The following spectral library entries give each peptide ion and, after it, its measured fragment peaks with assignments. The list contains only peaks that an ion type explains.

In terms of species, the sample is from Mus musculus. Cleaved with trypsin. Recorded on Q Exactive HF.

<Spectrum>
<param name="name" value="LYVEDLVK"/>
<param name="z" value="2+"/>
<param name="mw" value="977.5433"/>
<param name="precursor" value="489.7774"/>
<x>102.055 129.102 130.086 136.075 147.112 246.181 249.159 277.154 344.144 457.228 603.333 702.400</x>
<relInt>4 12 9 100 22 4 39 11 9 12 10 32</relInt>
<annotation>"immonium E" "y(1)-H2O" "y(1)-NH3" "immonium Y" "y(1)" "y(2)" "a(2)" "b(2)" "VED internal" "VEDL internal" "y(5)" "y(6)"</annotation>
</Spectrum>
Estimated confidence: 98%